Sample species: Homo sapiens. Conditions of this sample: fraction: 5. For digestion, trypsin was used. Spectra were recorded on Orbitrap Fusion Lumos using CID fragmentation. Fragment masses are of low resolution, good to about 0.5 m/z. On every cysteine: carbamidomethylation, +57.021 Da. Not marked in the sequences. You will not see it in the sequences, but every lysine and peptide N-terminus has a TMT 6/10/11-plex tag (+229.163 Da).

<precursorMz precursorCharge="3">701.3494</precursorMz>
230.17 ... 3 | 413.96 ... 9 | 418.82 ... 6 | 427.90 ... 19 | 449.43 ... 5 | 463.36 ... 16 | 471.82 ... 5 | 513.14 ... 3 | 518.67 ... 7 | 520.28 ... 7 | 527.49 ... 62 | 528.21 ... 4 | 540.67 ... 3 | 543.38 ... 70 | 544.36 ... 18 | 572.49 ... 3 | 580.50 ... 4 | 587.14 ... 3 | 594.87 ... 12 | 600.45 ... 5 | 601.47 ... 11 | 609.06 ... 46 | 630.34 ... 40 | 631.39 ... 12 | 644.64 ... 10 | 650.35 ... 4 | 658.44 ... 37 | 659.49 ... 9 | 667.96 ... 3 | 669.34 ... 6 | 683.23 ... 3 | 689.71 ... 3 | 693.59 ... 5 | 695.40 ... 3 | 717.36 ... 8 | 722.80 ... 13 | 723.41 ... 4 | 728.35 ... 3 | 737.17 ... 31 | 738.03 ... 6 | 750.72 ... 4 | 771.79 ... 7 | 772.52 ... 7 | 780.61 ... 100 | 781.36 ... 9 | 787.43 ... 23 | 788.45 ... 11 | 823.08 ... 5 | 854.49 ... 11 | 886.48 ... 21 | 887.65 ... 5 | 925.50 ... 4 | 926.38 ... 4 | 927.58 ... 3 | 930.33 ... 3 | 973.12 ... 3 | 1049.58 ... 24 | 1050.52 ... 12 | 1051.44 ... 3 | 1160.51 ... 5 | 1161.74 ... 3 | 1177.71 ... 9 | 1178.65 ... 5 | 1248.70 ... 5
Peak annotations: y5 543.38; y6 +D 658.44; y7 +E 787.43; y8 +V 886.48; y9 +Y 1049.58; y10 +Q 1177.71; y11 +A 1248.70; y12^2 +H 693.59; y13^2 +S 737.17; y15^2 +GN[Deamidated] 823.08; b4 630.34; b5 +S 717.36; b6 +H 854.49; b6^2 427.90; b7 +A 925.50; b7^2 463.36; b8^2 +Q 527.49; b9^2 +Y 609.06; b11^2 +VE 722.80; b12^2 +D 780.61; y5+i 544.36; b4+i 631.39; y6+i 659.49; y7+i 788.45; y9+i 1050.52; y10+i 1178.65
Proposed peptides: {"VEGN[Deamidated]SHAQYVEDPITGR": "98%"}
Mods: deamidation on N4; Formula: C87[13C]4H141N24[15N]O32; Calculated monoisotopic mass: 2101.0279 Da; Matched intensity: 76%; Bond coverage: 10 of 16; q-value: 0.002; Taxon: Homo sapiens; Observed mass: 2101.026 Da; Residues whose order the peaks leave open: V1-E2, G3-N4, P13-R17